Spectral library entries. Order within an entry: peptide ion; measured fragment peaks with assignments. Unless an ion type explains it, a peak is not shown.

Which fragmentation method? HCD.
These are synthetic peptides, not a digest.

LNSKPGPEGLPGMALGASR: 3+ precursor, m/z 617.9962
	127.086,2 internal-PG-CO
	143.118,2 internal-GL-CO
	155.082,13 internal-PG
	171.112,3 internal-GL
	175.119,6 y1
	185.127,2 internal-AL
	200.139,3 a2
	211.108,3 b2-NH3
	211.144,2 internal-LP
	216.134,4 internal-SK
	227.103,2 internal-PE
	228.134,11 b2
	245.125,2 y2-NH3
	262.149,4 y2
	286.121,9 internal-PGM
	315.166,4 b3
	333.188,3 y3
	357.160,9 internal-PGMA
	381.177,7 internal-PGPE
	390.209,32 y4
	426.235,3 b4-NH3
	430.226,69 y9++
	432.216,4 b9-NH3++
	438.200,5 internal-PGPEG
	440.730,6 b9++
	443.260,2 b4
	470.243,5 internal-PGMAL
	488.264,2 b10-H2O++
	488.765,2 b10-NH3++
	503.295,22 y5
	523.287,8 b5-NH3
	551.283,17 internal-PGPEGL
	574.332,26 y6
	597.333,2 b6
	612.320,2 precursor-NH3+++
	705.368,31 y7
	762.393,37 y8
	769.416,2 y16++
	806.409,2 b8-NH3
	812.926,8 y17++
	823.437,2 b8
	841.442,2 y9-H2O
	842.427,3 y9-NH3
	852.460,3 a9
	859.446,100 y9
	869.941,5 y18++
	870.449,8 y18++ 13C
	880.453,23 b9
	965.534,4 a10
	975.516,5 b10-H2O
	976.518,6 b10-NH3
	993.535,23 b10
	1029.557,3 y11
	1147.614,2 b12
	1409.717,2 y15
Confidence: almost certain, 99%

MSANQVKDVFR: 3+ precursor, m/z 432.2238
	104.053,9 M immonium
	187.108,5 internal-DV-CO
	191.085,5 a2
	215.103,2 internal-DV
	219.080,4 b2
	421.258,1 y3
	426.221,3 precursor-H2O+++
	426.551,6 precursor-NH3+++
	503.278,5 y8++
	536.284,2 y4
	538.797,27 y9++
	573.308,3 y10-H2O++
	573.805,3 y10-NH3++
	582.313,100 y10++
	664.379,2 y5
Confidence: almost certain, 99%

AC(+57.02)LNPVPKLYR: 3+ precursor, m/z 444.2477
	133.043,1 C(cam) immonium
	169.134,7 internal-PV-CO
	175.119,1 y1
	197.128,5 internal-PV
	200.139,2 internal-LN-CO
	204.080,15 a2
	212.103,1 internal-NP
	226.155,1 internal-PK
	228.134,12 internal-LN
	232.075,35 b2
	246.127,5 internal-C(+57.02)L-CO
	274.122,4 internal-C(+57.02)L
	311.171,4 internal-NPV
	325.187,2 internal-LNP
	338.181,1 y2
	338.710,17 y5++
	345.159,3 b3
	388.165,5 internal-C(+57.02)LN
	388.244,2 y6++
	420.569,28 y10+++
	424.255,3 internal-LNPV
	436.771,48 y7++
	451.266,3 y3
	459.202,14 b4
	485.221,2 internal-C(+57.02)LNP
	485.280,8 y8-NH3++
	493.792,39 y8++
	539.227,3 b5-NH3
	541.821,3 y9-NH3++
	550.334,100 y9++
	556.254,9 b5
	579.362,2 y4
	621.837,2 y10-NH3++
	630.350,35 y10++
	659.387,1 y5-NH3
	676.414,71 y5
	775.483,2 y6
	872.535,22 y7
	986.580,2 y8
Confidence: almost certain, 99%

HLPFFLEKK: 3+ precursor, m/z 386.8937
	110.071,28 H immonium
	120.081,100 F immonium
	129.102,47 y1-H2O
	129.594,2 y2-NH3++
	130.086,6 y1-NH3
	138.107,2 y2++
	147.113,12 y1
	217.132,4 internal-PF-CO
	223.155,14 a2
	233.165,6 internal-FL-CO
	240.134,12 internal-EK-H2O
	243.135,2 internal-LE
	245.128,4 internal-PF
	251.150,45 b2
	257.196,4 y2-H2O
	258.145,3 internal-EK
	259.171,7 y4++
	261.157,7 internal-FL
	275.207,19 y2
	330.193,2 b3-H2O
	332.706,6 y5++
	348.204,4 b3
	371.229,2 internal-LEK
	392.197,2 internal-PFF
	404.250,19 y3
	408.225,2 internal-FFL
	454.766,9 y7++
	467.277,5 a4
	495.269,56 b4
	499.323,2 y4-H2O
	505.278,2 internal-LPFF
	511.305,2 y8++
	517.334,40 y4
	614.344,4 a5
	642.338,15 b5
	664.402,16 y5
	755.421,2 b6
	811.475,3 y6
Confidence: almost certain, 99%